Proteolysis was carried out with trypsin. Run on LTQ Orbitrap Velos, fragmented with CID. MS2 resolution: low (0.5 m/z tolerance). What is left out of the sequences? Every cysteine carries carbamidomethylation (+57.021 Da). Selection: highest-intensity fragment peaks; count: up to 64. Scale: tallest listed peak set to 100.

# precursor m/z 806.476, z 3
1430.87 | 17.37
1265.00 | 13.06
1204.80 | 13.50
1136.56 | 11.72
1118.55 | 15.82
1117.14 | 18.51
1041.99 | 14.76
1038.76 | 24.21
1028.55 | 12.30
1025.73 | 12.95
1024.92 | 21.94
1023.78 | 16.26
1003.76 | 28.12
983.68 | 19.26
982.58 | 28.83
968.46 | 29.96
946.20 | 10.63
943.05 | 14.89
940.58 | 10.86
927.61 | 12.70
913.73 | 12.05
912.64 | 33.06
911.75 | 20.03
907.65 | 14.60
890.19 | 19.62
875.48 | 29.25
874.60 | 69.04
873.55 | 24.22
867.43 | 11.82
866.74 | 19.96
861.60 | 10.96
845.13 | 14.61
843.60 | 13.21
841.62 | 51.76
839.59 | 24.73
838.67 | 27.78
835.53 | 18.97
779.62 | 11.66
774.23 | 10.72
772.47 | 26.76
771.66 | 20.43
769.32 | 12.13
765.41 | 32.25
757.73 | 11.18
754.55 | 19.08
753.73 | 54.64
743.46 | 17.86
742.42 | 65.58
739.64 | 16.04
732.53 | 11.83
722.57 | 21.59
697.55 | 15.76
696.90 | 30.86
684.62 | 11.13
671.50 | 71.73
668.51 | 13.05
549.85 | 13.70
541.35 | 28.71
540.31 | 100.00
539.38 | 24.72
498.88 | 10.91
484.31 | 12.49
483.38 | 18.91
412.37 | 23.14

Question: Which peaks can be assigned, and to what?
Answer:
412.37,y3
483.38,y4
540.31,y5
671.50,y6
742.42,y7
841.62,y8
912.64,y9
1025.73,y10
982.58,y18^2
1023.78,b9
1265.00,b11
696.90,b12^2
753.73,b13^2
838.67,b15^2
968.46,b18^2
1003.76,b19^2
779.62,b7-NH3
541.35,y5 iso1
743.46,y7 iso1
913.73,y9 iso1

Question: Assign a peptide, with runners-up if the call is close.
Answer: ILVQQTLNILQQLAVAMGANIR[Label:13C(6)15N(4)]
How sure: 0.99
Also possible: nothing close

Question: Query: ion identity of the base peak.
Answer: It is y5 at m/z 540.31: the last 5 residues (GANIR), charge 1+.